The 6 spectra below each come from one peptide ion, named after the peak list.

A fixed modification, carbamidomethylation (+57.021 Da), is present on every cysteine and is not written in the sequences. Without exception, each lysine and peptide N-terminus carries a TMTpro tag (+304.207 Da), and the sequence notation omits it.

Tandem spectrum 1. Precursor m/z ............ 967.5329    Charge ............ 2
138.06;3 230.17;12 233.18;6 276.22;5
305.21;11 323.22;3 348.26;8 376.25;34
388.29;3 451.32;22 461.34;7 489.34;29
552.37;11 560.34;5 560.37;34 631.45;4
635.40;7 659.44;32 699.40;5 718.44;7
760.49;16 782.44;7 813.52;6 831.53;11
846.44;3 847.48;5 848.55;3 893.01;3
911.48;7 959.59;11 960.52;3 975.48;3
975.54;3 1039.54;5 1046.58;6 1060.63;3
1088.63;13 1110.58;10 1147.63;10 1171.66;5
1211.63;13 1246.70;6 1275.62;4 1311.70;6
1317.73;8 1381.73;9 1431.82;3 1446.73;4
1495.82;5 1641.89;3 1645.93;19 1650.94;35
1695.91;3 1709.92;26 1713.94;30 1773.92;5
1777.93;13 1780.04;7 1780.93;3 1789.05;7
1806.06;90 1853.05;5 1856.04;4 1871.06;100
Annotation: y1+ +K at 451.32, y2+ +T at 552.37, y3+ +M(+15.99) at 699.40, y4+ +M(+15.99) at 846.44, y5+ +E at 975.48, y8+ +TAQ at 1275.62, b1+ +A at 376.25, b2+ +I at 489.34, b3+ +A at 560.37, b4+ +V at 659.44, b5+ +T at 760.49, b6+ +A at 831.53, b7+ +Q at 959.59, b8+ +E at 1088.63, y3-CH4SO+ at 635.40, y4-CH4SO+ at 782.44, y5-CH4SO+ at 911.48, y6-CH4SO+ at 1039.54, y7-CH4SO+ at 1110.58, y8-CH4SO+ at 1211.63, y10-CH4SO+ at 1381.73, b6-H2O+ at 813.52, b9-CH4SO+ at 1171.66, a1+ at 348.26, a2+ at 461.34, a4+ at 631.45, a8+ at 1060.63, cleaved tag at 305.21
ID: AIAVTAQEM(+15.99)M(+15.99)TK - 99%

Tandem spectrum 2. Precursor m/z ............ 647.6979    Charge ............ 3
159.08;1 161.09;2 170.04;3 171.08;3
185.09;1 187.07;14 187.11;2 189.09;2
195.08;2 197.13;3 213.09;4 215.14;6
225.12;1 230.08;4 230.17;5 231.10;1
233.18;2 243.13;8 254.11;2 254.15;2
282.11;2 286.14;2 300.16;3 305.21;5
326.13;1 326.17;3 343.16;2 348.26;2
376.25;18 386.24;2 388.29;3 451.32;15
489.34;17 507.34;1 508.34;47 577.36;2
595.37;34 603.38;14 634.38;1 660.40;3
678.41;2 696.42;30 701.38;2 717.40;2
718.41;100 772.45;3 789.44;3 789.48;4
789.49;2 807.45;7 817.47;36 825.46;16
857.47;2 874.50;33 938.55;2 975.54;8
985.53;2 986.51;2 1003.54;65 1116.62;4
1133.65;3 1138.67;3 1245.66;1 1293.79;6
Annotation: y1+ +K at 451.32, y2+ +G at 508.34, y3+ +S at 595.37, y4+ +T at 696.42, y5+ +E at 825.46, y6+ +I at 938.55, b1+ +A at 376.25, b2+ +I at 489.34, b3+ +N at 603.38, b4+ +D at 718.41, b5+ +V at 817.47, b6+ +G at 874.50, b7+ +E at 1003.54, b8+ +I at 1116.62, b9+ +E at 1245.66, y3-H2O+ at 577.36, y4-H2O+ at 678.41, y5-H2O+ at 807.45, b4-NH3+ at 701.38, b6-NH3+ at 857.47, b7-H2O+ at 985.53, b7-NH3+ at 986.51, a1+ at 348.26, a5+ at 789.48, a7+ at 975.54, int(GE-CO) at 159.08, int(TS-CO) at 161.09, int(TS-H2O) at 171.08, int(GE) at 187.07, int(TS) at 189.09, int(ET-H2O) at 213.09, int(EI-CO) at 215.14, int(EI-H2O) at 225.12, int(ND) at 230.08, int(ET) at 231.10, int(EI) at 243.13, int(VGE) at 286.14, int(GEI) at 300.16, int(IND) at 343.16, cleaved tag at 305.21
ID: AINDVGEIETSGK - 99%

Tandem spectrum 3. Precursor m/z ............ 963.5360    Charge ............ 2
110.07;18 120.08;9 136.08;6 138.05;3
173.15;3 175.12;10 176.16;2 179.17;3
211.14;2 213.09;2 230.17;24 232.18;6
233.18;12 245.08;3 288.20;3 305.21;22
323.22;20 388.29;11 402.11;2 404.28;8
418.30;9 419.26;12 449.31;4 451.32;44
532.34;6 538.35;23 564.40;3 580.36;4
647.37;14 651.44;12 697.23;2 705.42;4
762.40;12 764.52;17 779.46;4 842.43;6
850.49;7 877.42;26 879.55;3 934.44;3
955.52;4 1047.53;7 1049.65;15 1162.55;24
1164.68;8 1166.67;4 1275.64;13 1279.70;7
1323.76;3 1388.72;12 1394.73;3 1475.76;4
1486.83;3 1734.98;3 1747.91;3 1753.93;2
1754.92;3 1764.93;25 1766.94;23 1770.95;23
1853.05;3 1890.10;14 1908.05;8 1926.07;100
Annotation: y1+ +K at 451.32, y2+ +S at 538.35, y3+ +L at 651.44, y4+ +L at 764.52, y5+ +D at 879.55, y7+ +GL at 1049.65, y8+ +D at 1164.68, y9+ +D at 1279.70, y10+ +D at 1394.73, b1+ +N at 419.26, b2+ +L at 532.34, b3+ +D at 647.37, b4+ +D at 762.40, b5+ +D at 877.42, b6+ +G at 934.44, b7+ +L at 1047.53, b8+ +D at 1162.55, b9+ +L at 1275.64, b10+ +L at 1388.72, b11+ +S at 1475.76, precursor+ at 1926.07, cleaved tag at 305.21
ID: NLDDDGLDLLSK - 99%

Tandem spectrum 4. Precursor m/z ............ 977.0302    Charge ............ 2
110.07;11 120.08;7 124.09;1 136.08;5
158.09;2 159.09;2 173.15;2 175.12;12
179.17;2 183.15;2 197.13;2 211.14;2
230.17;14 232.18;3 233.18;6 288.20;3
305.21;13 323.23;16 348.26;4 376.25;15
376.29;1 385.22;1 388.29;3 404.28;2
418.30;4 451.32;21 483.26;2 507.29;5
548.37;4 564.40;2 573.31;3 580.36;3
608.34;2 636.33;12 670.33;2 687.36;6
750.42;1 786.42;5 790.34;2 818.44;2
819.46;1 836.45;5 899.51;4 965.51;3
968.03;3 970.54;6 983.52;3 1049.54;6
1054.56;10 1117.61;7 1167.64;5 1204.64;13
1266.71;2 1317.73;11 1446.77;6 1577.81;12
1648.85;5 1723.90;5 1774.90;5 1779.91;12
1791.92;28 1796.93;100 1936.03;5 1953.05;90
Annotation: y1+ +R at 175.12, y2+ +I at 288.20, y5+ +GNN at 573.31, y6+ +N at 687.36, y7+ +V at 786.42, y8+ +L at 899.51, y9+ +A at 970.54, y10+ +F at 1117.61, y11+ +S at 1204.64, y12+ +L at 1317.73, y13+ +E at 1446.77, y14+ +M at 1577.81, b1+ +A at 376.25, b2+ +M at 507.29, b3+ +E at 636.33, b5+ +LS at 836.45, b6+ +F at 983.52, b7+ +A at 1054.56, b8+ +L at 1167.64, b9+ +V at 1266.71, y1-NH3+ at 158.09, y3-NH3+ at 385.22, y6-NH3+ at 670.33, b5-H2O+ at 818.44, b6-H2O+ at 965.51, b13-NH3+ at 1648.85, a1+ at 348.26, a3+ at 608.34, precursor-H2O++ at 968.03, precursor+ at 1953.05, immonium F at 120.08, cleaved tag at 305.21
ID: AMELSFALVNGNNIR - 99%

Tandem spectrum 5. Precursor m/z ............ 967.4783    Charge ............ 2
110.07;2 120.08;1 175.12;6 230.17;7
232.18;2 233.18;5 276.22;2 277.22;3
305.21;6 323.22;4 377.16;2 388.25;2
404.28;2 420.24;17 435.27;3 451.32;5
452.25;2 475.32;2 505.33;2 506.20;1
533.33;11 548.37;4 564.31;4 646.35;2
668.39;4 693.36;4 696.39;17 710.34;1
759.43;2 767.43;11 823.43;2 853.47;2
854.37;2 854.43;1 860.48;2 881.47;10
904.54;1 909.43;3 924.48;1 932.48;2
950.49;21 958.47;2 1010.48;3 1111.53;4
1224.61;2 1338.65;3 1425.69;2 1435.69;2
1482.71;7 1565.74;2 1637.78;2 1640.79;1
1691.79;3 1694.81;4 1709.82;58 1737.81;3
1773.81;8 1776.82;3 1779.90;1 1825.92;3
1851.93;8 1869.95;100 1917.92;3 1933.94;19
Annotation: y1+ +R at 175.12, y3+ +FL at 435.27, y4+ +E at 564.31, y5+ +E at 693.36, y7+ +SE at 909.43, y8+ +T at 1010.48, y9+ +T at 1111.53, y10+ +L at 1224.61, y11+ +N at 1338.65, y12+ +S at 1425.69, y13+ +G at 1482.71, b1+ +M(+15.99) at 452.25, b4+ +GSN at 710.34, b5+ +L at 823.43, b6+ +T at 924.48, b4-CH4SO+ at 646.35, b5-CH4SO+ at 759.43, b6-CH4SO+ at 860.48, b11-CH4SO+ at 1435.69, precursor-H2O++ at 958.47, precursor+ at 1933.94, immonium F at 120.08, cleaved tag at 305.21
ID: M(+15.99)GSNLTTSEEEFLR - 90%

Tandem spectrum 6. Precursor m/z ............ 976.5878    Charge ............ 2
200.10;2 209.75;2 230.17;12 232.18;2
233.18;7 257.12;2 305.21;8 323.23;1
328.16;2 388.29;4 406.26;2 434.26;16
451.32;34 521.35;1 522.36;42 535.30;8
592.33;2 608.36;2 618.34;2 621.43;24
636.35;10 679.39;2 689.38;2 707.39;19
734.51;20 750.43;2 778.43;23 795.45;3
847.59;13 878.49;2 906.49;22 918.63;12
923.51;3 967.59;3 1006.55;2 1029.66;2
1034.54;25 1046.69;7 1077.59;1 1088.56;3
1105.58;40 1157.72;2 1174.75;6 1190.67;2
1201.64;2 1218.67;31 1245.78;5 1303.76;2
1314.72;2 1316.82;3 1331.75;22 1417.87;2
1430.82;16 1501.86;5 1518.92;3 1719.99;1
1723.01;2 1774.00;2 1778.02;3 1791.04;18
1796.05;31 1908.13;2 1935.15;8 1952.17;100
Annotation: y1+ +K at 451.32, y2+ +A at 522.36, y3+ +V at 621.43, y4+ +L at 734.51, y5+ +L at 847.59, y6+ +A at 918.63, y7+ +Q at 1046.69, y8+ +Q at 1174.75, y9+ +A at 1245.78, y10+ +A at 1316.82, y11+ +T at 1417.87, y12+ +T at 1518.92, b1+ +E at 434.26, b2+ +T at 535.30, b3+ +T at 636.35, b4+ +A at 707.39, b5+ +A at 778.43, b6+ +Q at 906.49, b7+ +Q at 1034.54, b8+ +A at 1105.58, b9+ +L at 1218.67, b10+ +L at 1331.75, b11+ +V at 1430.82, b12+ +A at 1501.86, y7-NH3+ at 1029.66, y8-NH3+ at 1157.72, b3-H2O+ at 618.34, b4-H2O+ at 689.38, b8-NH3+ at 1088.56, b9-NH3+ at 1201.64, b10-NH3+ at 1314.72, a1+ at 406.26, a3+ at 608.36, a4+ at 679.39, a5+ at 750.43, a6+ at 878.49, a7+ at 1006.55, a8+ at 1077.59, a9+ at 1190.67, a10+ at 1303.76, precursor-H2O++ at 967.59, precursor+ at 1952.17, int(AQ) at 200.10, int(QQ) at 257.12, int(AQQ) at 328.16, cleaved tag at 305.21
ID: ETTAAQQALLVAK - 99%

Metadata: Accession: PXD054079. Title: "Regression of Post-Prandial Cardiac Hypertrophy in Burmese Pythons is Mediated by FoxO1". The biological source of the sample is Python bivittatus. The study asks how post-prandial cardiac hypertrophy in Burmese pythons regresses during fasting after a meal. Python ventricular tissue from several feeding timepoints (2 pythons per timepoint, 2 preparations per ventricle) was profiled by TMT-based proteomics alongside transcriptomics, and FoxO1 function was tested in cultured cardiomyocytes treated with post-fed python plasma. The digesting enzyme was trypsin. The spectra were recorded on Q Exactive HF-X. Peaks come from MaxQuant's processed lists, in which most multiply charged fragments are given as 1+.